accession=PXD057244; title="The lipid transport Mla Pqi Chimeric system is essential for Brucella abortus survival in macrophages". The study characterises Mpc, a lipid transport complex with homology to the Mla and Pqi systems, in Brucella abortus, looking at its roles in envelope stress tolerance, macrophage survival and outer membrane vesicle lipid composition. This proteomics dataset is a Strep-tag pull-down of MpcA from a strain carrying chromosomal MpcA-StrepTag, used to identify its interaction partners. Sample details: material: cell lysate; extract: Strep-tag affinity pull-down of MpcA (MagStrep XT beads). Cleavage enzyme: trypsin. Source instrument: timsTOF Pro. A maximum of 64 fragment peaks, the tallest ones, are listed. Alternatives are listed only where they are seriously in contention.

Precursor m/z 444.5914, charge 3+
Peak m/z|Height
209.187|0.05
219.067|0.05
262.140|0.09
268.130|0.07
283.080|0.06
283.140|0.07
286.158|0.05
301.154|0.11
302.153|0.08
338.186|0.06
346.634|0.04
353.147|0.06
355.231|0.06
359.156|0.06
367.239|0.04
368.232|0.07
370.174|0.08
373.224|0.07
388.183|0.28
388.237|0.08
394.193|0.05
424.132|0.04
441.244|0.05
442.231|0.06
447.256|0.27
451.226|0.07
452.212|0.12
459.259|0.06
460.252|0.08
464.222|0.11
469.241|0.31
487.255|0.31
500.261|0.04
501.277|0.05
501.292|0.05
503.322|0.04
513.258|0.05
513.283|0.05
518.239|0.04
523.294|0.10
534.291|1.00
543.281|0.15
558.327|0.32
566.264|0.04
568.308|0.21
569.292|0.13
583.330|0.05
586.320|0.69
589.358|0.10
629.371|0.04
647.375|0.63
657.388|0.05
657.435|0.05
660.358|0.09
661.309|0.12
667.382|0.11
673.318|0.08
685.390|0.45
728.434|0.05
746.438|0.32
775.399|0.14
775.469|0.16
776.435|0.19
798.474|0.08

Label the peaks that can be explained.
262.140 → y2 +DK
447.256 → y4 +GK
534.291 → y5 +S
647.375 → y6 +L
746.438 → y7 +V
301.154 → b3 +KGD
388.183 → b4 +S
487.255 → b5 +V
586.320 → b6 +V
685.390 → b7 +V
798.474 → b8 +L
629.371 → y6-H2O
728.434 → y7-H2O
283.140 → b3-H2O
370.174 → b4-H2O
469.241 → b5-H2O
568.308 → b6-H2O
569.292 → b6-NH3
667.382 → b7-H2O
459.259 → a5
558.327 → a6
359.156 → internal-GDSV

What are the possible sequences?
KGDSVVVLSGKDK
P(correct): 0.99

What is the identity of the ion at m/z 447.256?
The annotation at m/z 447.256 is y4, which stands for the last 4 residues (GKDK), charge 1+.

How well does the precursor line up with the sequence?
Theoretical m/z 444.5892; mass error +5.1 ppm.

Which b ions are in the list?
b3, b4, b5, b6, b7 and b8.

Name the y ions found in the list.
y2, y4, y5, y6 and y7.